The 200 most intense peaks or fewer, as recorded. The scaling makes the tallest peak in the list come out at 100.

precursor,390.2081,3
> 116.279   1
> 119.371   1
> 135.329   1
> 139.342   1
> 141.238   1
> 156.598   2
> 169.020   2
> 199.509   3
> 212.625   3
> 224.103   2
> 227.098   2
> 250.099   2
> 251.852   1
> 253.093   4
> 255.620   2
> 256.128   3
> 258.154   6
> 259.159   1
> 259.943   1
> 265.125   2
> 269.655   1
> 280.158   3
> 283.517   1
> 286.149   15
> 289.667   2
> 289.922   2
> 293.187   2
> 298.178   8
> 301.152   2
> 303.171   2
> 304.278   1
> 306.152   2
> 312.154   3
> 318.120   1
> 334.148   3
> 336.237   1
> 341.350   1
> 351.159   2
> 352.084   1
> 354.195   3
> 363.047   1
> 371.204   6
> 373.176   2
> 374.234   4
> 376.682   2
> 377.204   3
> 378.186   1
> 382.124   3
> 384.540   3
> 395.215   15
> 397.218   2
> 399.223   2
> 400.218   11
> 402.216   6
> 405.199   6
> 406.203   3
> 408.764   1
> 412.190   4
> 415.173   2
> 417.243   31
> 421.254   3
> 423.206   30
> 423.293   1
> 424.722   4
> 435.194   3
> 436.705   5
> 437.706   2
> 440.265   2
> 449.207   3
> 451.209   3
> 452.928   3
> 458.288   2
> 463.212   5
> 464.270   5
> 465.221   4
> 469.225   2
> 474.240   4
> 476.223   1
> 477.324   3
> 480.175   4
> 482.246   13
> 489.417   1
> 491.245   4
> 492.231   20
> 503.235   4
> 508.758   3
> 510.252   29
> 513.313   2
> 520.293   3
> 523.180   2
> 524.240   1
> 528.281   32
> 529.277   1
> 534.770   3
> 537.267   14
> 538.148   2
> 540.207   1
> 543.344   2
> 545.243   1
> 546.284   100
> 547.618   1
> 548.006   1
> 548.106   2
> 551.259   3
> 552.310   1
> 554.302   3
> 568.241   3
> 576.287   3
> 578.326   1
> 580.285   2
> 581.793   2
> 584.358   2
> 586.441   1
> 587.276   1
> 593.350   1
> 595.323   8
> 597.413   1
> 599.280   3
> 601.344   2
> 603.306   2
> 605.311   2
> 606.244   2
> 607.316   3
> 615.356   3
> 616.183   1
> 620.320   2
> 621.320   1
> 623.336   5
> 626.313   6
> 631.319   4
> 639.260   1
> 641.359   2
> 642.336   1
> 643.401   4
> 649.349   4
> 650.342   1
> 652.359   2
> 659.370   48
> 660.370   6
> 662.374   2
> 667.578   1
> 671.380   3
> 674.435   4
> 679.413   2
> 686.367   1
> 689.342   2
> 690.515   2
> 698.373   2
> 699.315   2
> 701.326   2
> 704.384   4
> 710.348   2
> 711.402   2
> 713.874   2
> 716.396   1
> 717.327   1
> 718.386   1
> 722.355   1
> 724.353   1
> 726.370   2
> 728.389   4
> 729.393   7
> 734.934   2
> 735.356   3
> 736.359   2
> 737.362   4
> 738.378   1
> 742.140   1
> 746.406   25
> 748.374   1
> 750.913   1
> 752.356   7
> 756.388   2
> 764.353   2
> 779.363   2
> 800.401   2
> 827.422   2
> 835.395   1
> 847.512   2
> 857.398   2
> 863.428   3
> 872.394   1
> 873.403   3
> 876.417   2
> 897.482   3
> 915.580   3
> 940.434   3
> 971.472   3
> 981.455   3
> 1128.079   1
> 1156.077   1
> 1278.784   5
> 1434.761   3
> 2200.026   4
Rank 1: REHSLELER
Match confidence: firm
Alternative assignments: none close
PTMs: none
Molecular formula: C48H81N17O17
Explained intensity: 54%
Bond coverage: 5 of 8
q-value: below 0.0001
Protein: BICD family-like cargo adapter 2 (BICDL2, A1A5D9)
Protein positions: 249-257
Ions assigned:
b4++ 255.620
a2 258.154
a2 isotope 259.159
b2 286.149
b6++ 376.682
a3 395.215
y3-NH3 400.218
b3-H2O 405.199
b3-H2O isotope 406.203
y3 417.243
b3 423.206
b7-NH3++ 424.722
a4 482.246
b4-H2O 492.231
b4 510.252
y4-H2O 528.281
y4 546.284
a5 595.323
b5-H2O 605.311
b5 623.336
y5-H2O 641.359
y5-NH3 642.336
y5 659.370
y5 isotope 660.370
y6-H2O 728.389
b6-NH3 735.356
b6-NH3 isotope 736.359
y6 746.406
b6 752.356

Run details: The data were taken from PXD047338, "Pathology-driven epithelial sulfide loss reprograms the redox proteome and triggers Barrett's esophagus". Sample species: Homo sapiens. Recorded for this sample: material: esophageal biopsy. The digesting enzyme was trypsin. The spectra were recorded on timsTOF Pro 2.